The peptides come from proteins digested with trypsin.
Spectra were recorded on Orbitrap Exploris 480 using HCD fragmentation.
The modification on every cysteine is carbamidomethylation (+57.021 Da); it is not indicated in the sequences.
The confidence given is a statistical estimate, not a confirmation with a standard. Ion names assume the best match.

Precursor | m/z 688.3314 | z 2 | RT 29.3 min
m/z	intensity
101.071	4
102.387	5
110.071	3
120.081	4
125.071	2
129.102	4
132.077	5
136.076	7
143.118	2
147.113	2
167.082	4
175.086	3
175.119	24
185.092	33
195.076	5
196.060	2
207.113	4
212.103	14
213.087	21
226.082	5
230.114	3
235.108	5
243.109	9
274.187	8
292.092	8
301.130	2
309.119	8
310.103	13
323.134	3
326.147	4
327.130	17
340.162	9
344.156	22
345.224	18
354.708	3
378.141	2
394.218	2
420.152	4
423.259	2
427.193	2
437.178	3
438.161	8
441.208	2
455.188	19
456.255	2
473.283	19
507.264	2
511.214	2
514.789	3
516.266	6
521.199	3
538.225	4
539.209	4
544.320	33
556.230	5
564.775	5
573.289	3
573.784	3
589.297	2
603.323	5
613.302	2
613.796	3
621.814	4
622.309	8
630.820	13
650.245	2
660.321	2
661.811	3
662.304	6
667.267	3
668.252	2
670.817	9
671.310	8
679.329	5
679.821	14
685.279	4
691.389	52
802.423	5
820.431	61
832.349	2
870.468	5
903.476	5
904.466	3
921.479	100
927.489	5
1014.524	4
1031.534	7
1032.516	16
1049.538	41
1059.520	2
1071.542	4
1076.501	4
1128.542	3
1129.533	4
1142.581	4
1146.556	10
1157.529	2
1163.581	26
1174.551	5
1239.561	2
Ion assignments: [(175.119, "y1"), (274.187, "y2"), (345.224, "y3"), (473.283, "y4"), (544.320, "y5"), (691.389, "y6"), (820.431, "y7"), (921.479, "y8"), (1049.538, "y9"), (1163.581, "y10"), (630.820, "y11^2"), (213.087, "b2"), (327.130, "b3"), (455.188, "b4"), (685.279, "b6"), (832.349, "b7"), (456.255, "y4-NH3"), (802.423, "y7-H2O"), (903.476, "y8-H2O"), (1031.534, "y9-H2O"), (1032.516, "y9-NH3"), (516.266, "y9-H2O^2"), (1146.556, "y10-NH3"), (573.289, "y10-H2O^2"), (573.784, "y10-NH3^2"), (621.814, "y11-H2O^2"), (622.309, "y11-NH3^2"), (195.076, "b2-H2O"), (309.119, "b3-H2O"), (310.103, "b3-NH3"), (437.178, "b4-H2O"), (438.161, "b4-NH3"), (538.225, "b5-H2O"), (539.209, "b5-NH3"), (667.267, "b6-H2O"), (668.252, "b6-NH3"), (185.092, "a2"), (427.193, "a4"), (679.329, "p-H2O^2"), (679.821, "p-NH3^2"), (212.103, "internal-PN"), (230.114, "internal-QT"), (243.109, "internal-NQ"), (326.147, "internal-NQT-H2O"), (340.162, "internal-PNQ"), (344.156, "internal-NQT"), (441.208, "internal-PNQT"), (101.071, "immonium Q"), (120.081, "immonium F")]
Top hit: DPNQTEFAQAVR
Reliability: 99%
Error: -3.3 ppm
Matched intensity: 79%
Measured neutral mass: 1374.648 Da
Order taken from the database: none